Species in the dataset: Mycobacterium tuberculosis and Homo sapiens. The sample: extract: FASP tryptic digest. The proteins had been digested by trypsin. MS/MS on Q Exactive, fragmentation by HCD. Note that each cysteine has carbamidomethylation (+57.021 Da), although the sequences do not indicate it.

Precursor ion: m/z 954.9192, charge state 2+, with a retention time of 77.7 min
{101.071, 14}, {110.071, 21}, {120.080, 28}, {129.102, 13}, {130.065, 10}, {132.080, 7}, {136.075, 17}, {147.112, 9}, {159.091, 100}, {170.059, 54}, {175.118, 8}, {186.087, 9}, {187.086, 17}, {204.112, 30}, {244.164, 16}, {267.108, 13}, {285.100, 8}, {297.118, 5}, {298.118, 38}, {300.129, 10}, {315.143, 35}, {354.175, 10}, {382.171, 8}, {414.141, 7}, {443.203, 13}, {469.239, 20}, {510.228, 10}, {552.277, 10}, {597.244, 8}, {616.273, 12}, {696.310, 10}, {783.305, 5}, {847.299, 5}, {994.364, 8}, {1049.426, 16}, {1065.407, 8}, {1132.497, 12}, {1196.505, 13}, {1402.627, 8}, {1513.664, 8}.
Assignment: WQQGNVFSCSVM(+15.99)HEAL (very likely)
Elemental formula: C82H121N23O26S2 | Calculated monoisotopic mass: 1907.8295 Da | Error: -2.9 ppm | Intensity explained: 63% | Observed mass: 1907.824 Da | Cleavage: one end was not made by the enzyme | Residues whose order the peaks leave open: W1-Q2, G4-V6, S8-V11, H13-L16
Peak annotations:
y(4) 469.239
y(5) 616.273
y(9) 1049.426
y(10) 1196.505
b(2) 315.143
b(3) 443.203
y(5)-CH4SO 552.277
y(10)-CH4SO 1132.497
y(13)-CH4SO 1402.627
b(2)-NH3 298.118
b(5)-NH3 597.244
b(6)-NH3 696.310
b(13)-CH4SO 1513.664
internal QG 186.087
internal HE 267.108
internal M(+15.99)H 285.100
internal QGN 300.129
internal M(+15.99)HE 414.141
imm(Q) 101.071
imm(H) 110.071
imm(F) 120.080
imm(W) 159.091